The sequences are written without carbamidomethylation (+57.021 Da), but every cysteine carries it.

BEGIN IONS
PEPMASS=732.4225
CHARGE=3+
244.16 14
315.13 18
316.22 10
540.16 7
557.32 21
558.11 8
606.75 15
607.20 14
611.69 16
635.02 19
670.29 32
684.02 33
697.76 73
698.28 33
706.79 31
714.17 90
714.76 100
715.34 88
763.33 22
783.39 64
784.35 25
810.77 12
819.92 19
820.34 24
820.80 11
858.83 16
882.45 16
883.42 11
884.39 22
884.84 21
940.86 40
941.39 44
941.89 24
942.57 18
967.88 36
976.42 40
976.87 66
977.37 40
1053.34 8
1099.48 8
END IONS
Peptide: KQVTEESPSLLTVIIEIAPK
Assignment confidence: firm
Other candidates: none close
Modified residues: none | Chemical formula: C99H171N23O32 | Mass error: -0.2 ppm | Matched intensity: 40% | Source protein: General transcription and DNA repair factor IIH subunit TFB4 (TFB4, Q12004) | Position in protein: 16-35 | Protein's organism: Saccharomyces cerevisiae | Measured neutral mass: 2194.246 Da
Marked peaks: 244.16 is y2 | 315.13 is y3 | 557.32 is y5 | 606.75 is b11++ | 670.29 is y6 | 697.76 is y13++ | 706.79 is b13++ | 763.33 is b14++ | 783.39 is y7 | 820.34 is b15++ | 882.45 is y8 | 883.42 is y8 isotope | 884.39 is b16++ | 941.39 is b17++ | 976.87 is b18++ | 1099.48 is b10

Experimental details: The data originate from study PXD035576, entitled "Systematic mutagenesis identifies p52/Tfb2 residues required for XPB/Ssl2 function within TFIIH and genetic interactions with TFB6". The sample originates from Saccharomyces cerevisiae. The sample: material: Rad3-protein A immunoprecipitate (TFIIH) from whole-cell extract; medium: CSM minus leucine; extract: IgG pull-down, TEV elution, trypsin digest. The proteins had been digested by trypsin. The mass spectrometer was Orbitrap Eclipse. Fragment tolerance: 0.5 m/z.